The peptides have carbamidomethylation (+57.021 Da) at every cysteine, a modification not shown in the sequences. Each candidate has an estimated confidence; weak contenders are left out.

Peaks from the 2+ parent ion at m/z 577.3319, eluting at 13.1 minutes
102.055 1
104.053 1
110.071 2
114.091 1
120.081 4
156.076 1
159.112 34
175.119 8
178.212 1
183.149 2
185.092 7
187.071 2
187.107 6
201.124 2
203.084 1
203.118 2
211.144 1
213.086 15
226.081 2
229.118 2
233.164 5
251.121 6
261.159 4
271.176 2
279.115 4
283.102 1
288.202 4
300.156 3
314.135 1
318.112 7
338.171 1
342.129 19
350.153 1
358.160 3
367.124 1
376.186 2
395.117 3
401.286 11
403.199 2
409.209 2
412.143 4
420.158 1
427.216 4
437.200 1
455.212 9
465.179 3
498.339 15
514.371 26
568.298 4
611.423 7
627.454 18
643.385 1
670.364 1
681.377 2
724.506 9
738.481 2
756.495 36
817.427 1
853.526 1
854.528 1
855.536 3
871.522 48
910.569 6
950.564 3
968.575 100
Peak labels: 175.12: y1, 288.20: y2, 401.29: y3, 498.34: y4, 611.42: y5, 724.51: y6, 910.57: y8, 271.18: y2-NH3, 226.08: b2-H2O, 283.10: b3-H2O, 412.14: b4-H2O, 102.06: a1
ID: ENGELLPILR, 0.90
Formula: C51H88N14O16; Theoretical neutral mass: 1152.6503 Da; Explained intensity: 14%; Cleavages seen: 7 of 9

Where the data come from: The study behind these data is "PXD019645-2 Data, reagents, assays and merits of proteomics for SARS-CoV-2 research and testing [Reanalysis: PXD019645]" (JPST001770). For digestion, trypsin was used. MS instrument: Orbitrap Fusion Lumos.